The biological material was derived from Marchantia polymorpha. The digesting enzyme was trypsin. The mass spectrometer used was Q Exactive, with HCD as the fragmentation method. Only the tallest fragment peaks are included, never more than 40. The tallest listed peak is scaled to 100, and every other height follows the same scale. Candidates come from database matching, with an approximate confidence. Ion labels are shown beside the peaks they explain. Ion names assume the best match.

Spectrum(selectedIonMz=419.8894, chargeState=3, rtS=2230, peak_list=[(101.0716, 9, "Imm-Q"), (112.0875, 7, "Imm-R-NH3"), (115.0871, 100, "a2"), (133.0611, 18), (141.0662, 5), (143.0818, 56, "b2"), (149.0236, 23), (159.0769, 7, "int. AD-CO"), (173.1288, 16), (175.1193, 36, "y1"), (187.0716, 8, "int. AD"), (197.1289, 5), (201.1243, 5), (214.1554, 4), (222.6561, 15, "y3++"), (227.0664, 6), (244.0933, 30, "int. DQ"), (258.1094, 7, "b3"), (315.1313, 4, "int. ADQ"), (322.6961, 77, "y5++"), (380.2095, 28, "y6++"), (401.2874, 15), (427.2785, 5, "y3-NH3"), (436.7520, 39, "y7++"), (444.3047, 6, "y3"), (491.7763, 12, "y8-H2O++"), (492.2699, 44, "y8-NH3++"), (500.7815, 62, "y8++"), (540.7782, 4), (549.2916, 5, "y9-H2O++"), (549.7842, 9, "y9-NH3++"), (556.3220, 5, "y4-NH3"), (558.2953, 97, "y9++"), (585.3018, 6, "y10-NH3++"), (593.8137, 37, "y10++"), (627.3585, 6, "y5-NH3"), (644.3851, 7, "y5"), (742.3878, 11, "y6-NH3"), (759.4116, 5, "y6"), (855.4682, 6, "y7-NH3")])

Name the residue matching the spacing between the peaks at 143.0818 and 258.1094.
It works out to 115.0276, which fits aspartate (D) (residue mass 115.0269).

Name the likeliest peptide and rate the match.
AADQLDAEIRR
Estimated confidence: 99%